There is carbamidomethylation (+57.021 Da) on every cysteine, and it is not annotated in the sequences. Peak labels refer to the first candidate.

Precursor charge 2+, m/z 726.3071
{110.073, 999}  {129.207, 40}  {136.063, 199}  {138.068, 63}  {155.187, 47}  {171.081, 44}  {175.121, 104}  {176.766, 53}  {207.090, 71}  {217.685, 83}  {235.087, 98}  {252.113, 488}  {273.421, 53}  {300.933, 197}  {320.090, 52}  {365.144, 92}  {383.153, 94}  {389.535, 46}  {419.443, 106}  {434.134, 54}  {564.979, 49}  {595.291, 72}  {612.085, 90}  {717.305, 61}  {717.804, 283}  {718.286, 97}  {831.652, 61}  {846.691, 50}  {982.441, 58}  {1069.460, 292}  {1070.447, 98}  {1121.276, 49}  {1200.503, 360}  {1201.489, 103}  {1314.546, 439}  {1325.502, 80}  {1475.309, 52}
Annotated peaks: y1 +R (175.121), y4 +YQE (595.291), y8 (1069.460), y9 +M (1200.503), y10 +N (1314.546), b2 +HN (252.113), b3 +M (383.153), b2-NH3 (235.087), b3-H2O (365.144), p-H2O++ (717.305), Imm-H (110.073)
Peptide matches:
1. HNMSEEEYQER (prob. 99%)
Modified residues: none; Chemical formula: C58H86N18O24S; Theoretical neutral mass: 1450.5783 Da; Bonds covered: 5 of 10; Taxon: Brochothrix thermosphacta; Precursor neutral mass: 1450.600 Da; Order taken from the database: S4-E7, Y8-E10

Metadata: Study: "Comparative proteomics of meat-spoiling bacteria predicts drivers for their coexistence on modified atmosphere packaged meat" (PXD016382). Conditions of this sample: material: bacterial cells; medium: meat simulation medium; time: exponential growth phase. The enzyme used for digestion was trypsin. Note that the data were acquired on Q Exactive HF-X with HCD fragmentation.